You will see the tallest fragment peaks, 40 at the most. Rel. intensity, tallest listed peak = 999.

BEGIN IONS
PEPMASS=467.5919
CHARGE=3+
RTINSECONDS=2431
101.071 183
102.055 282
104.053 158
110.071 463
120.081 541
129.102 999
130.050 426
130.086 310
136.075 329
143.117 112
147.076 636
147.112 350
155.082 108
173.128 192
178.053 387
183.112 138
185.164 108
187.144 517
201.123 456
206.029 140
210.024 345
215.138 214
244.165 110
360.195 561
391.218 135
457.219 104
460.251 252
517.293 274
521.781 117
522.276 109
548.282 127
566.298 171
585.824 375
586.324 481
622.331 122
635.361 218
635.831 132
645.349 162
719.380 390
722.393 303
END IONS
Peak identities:
101.071: Imm-Q
120.081: Imm-F
129.102: y1-H2O
130.086: y1-NH3
147.112: y1
460.251: y8-NH3++
517.293: y9++
548.282: b5-H2O
566.298: b5
635.361: y5
722.393: y6
Likeliest peptide: (-17.03)-QQKPTLSGQRFK
Chance of being right: 90%
Calculated mass: 1399.7572 Da; Protein match: eIF5-mimic protein 2 (BZW1, Q7L1Q6); Observed mass: 1399.754 Da

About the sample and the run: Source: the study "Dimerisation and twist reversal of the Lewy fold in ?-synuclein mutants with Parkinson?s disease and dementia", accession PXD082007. Sample from Homo sapiens. Sample details: material: brain; extract: sarkosyl-insoluble fraction; method: label-free LC-MS/MS, Q Exactive Plus. The protease here was trypsin. Precursor fragmentation: HCD.